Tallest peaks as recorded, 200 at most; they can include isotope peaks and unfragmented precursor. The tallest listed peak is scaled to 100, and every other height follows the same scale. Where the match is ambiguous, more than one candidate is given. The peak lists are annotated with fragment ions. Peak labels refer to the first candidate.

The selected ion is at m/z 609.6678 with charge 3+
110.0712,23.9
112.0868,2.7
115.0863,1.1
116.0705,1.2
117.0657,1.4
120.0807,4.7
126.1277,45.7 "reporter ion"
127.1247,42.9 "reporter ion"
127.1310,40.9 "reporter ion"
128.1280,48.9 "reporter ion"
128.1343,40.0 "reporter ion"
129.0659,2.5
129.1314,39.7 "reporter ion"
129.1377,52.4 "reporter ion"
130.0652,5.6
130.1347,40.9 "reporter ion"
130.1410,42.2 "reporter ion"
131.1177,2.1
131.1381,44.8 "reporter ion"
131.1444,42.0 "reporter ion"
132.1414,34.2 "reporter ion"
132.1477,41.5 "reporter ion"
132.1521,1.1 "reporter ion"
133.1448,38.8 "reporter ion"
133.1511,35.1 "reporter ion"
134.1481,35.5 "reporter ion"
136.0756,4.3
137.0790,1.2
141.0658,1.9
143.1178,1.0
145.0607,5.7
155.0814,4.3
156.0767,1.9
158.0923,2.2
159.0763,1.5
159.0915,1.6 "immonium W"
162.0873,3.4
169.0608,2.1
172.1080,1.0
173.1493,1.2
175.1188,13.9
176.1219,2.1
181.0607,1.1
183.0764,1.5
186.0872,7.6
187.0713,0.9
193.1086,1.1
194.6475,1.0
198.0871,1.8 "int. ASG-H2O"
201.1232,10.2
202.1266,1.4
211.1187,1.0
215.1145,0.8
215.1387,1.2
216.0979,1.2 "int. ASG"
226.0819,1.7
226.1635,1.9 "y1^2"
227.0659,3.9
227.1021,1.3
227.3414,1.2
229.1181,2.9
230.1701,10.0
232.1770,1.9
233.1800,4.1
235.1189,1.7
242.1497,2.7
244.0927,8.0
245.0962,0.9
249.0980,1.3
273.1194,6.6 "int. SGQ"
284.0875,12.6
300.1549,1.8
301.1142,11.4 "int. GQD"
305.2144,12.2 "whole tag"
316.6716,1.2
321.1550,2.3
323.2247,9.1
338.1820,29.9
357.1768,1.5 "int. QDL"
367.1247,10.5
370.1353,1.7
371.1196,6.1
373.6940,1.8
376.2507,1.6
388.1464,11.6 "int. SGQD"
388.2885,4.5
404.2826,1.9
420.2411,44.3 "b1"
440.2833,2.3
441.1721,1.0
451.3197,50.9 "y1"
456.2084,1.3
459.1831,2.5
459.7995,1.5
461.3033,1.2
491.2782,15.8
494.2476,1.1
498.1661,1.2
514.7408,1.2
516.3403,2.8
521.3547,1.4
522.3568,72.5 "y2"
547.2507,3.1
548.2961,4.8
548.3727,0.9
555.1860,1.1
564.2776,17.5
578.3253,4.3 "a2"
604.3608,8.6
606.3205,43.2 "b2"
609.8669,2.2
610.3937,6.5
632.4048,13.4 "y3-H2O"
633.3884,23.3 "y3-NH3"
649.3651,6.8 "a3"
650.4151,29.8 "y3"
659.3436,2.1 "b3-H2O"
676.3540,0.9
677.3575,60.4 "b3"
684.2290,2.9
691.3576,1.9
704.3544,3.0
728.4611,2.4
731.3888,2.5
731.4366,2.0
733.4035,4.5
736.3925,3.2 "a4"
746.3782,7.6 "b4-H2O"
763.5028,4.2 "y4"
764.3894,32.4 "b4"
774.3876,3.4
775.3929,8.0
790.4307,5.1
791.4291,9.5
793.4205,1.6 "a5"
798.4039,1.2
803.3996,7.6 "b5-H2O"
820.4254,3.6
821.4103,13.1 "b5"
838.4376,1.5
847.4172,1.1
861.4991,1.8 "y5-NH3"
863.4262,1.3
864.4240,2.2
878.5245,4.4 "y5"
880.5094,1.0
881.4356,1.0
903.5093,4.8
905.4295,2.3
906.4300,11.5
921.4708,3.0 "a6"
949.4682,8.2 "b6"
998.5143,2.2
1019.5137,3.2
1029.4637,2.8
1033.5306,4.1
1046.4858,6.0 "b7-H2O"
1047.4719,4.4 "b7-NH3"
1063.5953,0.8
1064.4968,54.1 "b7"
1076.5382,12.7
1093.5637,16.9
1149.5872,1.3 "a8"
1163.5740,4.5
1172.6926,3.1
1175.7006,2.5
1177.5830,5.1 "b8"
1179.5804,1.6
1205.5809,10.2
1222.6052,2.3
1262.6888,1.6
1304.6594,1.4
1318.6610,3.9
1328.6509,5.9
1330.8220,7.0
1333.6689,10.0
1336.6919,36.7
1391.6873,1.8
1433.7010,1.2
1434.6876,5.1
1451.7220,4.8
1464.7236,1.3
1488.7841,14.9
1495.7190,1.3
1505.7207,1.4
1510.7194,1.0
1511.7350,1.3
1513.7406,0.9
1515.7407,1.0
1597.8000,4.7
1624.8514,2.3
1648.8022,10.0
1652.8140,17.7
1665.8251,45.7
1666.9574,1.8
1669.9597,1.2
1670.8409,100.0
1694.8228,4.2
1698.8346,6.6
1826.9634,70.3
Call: (+304.21)-N(+0.98)WASGQDLQAK(+304.21)
Probability correct: 99%
Formula: C68[13C]14H129N17[15N]4O25 | Calculated monoisotopic mass: 1825.9820 Da | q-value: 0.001 | Protein: NADH dehydrogenase [ubiquinone] 1 alpha subcomplex subunit 7 (Ndufa7, F7FE81) | Taxon: Rattus norvegicus | Observed mass: 1825.982 Da | Residues whose order the peaks leave open: none

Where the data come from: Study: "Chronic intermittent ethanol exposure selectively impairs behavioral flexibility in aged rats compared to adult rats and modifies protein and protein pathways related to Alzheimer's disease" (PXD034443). Sample species: Rattus norvegicus. Sample details: material: hippocampus; time: young adult (8 weeks old at start); tmt mix: ethanol gavage and water gavage rats; fraction: 23. The proteins had been digested by trypsin. The spectra were recorded on Q Exactive HF.